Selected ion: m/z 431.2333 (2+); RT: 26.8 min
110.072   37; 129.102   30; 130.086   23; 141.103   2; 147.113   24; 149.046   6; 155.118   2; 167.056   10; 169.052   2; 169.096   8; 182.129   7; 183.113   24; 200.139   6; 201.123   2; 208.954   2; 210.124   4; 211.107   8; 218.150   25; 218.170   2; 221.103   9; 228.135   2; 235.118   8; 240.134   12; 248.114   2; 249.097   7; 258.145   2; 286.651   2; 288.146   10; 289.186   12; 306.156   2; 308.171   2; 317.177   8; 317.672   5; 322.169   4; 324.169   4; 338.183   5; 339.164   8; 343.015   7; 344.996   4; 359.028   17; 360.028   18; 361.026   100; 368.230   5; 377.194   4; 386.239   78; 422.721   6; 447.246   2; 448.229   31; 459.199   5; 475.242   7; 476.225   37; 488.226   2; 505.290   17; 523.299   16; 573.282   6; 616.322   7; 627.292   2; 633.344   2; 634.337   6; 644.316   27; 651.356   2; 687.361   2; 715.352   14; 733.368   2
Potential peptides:
#1 [Gln->pyro-Glu]-QVQHPAAK [0.99]
Cleavages seen: 6 of 7 | Organism: Homo sapiens | Residues whose order the peaks leave open: Q1-V2
Marked peaks: 110.072: imm(H), 129.102: y1-H2O, 130.086: y1-NH3, 141.103: internal PA-CO, 147.113: y1, 169.096: internal PA, 183.113: a2, 200.139: y2-H2O, 201.123: y2-NH3, 211.107: b2, 218.150: y2, 228.135: internal VQ, 235.118: internal HP, 240.134: internal PAA, 289.186: y3, 306.156: internal HPA, 317.672: y6-NH3++, 339.164: b3, 368.230: y4-H2O, 377.194: internal HPAA, 386.239: y4, 422.721: prec-NH3++, 448.229: a4, 459.199: b4-NH3, 476.225: b4, 523.299: y5, 573.282: b5, 616.322: a6, 627.292: b6-NH3, 634.337: y6-NH3, 644.316: b6, 651.356: y6, 687.361: a7, 715.352: b7

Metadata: Source organism: Homo sapiens. The technique used to fragment the peptides was HCD.